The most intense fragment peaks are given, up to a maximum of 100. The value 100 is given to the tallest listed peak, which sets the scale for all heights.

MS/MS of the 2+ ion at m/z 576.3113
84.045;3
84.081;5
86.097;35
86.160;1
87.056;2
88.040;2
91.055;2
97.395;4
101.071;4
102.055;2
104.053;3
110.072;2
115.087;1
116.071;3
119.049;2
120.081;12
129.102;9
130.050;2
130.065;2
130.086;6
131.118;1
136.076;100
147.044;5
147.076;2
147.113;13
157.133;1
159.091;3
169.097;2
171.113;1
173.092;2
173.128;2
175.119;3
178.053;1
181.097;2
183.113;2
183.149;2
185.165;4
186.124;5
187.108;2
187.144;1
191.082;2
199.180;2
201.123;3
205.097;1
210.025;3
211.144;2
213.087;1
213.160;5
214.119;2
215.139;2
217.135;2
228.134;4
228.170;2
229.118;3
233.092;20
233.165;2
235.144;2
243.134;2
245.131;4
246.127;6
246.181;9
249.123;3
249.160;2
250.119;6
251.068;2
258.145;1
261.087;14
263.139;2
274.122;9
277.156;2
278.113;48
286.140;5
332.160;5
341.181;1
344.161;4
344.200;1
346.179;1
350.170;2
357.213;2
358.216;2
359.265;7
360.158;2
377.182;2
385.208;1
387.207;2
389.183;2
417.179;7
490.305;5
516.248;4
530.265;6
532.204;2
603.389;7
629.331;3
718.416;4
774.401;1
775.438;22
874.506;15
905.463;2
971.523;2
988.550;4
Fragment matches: y1 +K = 147.11; y2 +V = 246.18; y3 +I = 359.27; y4 +M = 490.31; y5 +I = 603.39; y6 +D = 718.42; y7 +G = 775.44; y8 +V = 874.51; y9 +N = 988.55; b2 +YN = 278.11; b3 +V = 377.18; y1-H2O = 129.10; y1-NH3 = 130.09; y2-H2O = 228.17; y9-NH3 = 971.52; b2-NH3 = 261.09; b3-NH3 = 360.16; b4-NH3 = 417.18; b5-NH3 = 532.20; a2 = 250.12; int IV-CO = 185.17; int NV-CO = 186.12; int DI-CO = 201.12; int IV = 213.16; int NV = 214.12; int IM-CO = 217.14; int DI = 229.12; int IM = 245.13; int GDI = 286.14; int MIV = 344.20; int IMI = 358.22; int VGDI = 385.21; immonium K-NH3 = 84.08; immonium L/I = 86.10; immonium N = 87.06; immonium D = 88.04; immonium M = 104.05; immonium Y = 136.08
Assignment: YNVGDIMIVK
ID confidence: 0.99
Modifications: none
Chemical formula: C52H86N12O15S
Calculated mass: 1150.6056 Da
Mass error: +2.1 ppm
Explained intensity: 67%
Backbone bonds with an ion: 9 of 9
From protein: Purine nucleoside phosphorylase (PLOB_00008232, A0ABN8NAB8)
Position in protein: 132-141
Taxon: Porites lobata
Residues whose order the peaks leave open: none

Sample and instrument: In terms of species, the sample is from Porites lobata. The sample: material: coral fragment; extract: host S9 post-mitochondrial protein fraction, tryptic digest. Digest: trypsin. The mass spectrometer used was Q Exactive, with HCD as the fragmentation method.